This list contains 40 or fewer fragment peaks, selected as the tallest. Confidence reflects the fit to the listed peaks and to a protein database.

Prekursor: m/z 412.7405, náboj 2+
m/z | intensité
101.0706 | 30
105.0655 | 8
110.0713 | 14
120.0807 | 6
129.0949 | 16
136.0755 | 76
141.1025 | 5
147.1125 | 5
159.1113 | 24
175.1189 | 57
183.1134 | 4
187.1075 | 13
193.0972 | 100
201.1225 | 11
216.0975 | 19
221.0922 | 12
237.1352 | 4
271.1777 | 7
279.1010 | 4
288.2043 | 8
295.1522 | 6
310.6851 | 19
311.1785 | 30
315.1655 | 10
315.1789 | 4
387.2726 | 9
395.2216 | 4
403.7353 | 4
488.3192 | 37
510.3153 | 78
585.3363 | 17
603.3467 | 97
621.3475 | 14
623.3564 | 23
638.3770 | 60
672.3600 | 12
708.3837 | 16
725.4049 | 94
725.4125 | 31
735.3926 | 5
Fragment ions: 725.4049 is y6, 510.3153 is y4, 638.3770 is y5, 175.1189 is y1, 311.1785 is y5-NH3²⁺, 101.0706 is immonium Q, 159.1113 is a2, 216.0975 is internal-SQ, 708.3837 is y6-NH3, 110.0713 is immonium H, 621.3475 is y5-NH3, 187.1075 is b2, 315.1655 is b3, 295.1522 is y2-NH3, 237.1352 is internal-VH, 403.7353 is precursor-H2O²⁺
Interpretation: VSQVVHR
Estimated confidence: 95%
Modifications: none
Chemical formula: C35H61N13O10
Theoretical neutral mass: 823.4664 Da
Share of listed intensity explained: 48%
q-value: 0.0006
Neutral mass: 823.466 Da
Residues whose order the peaks leave open: V4-H6

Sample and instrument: Protease: trypsin.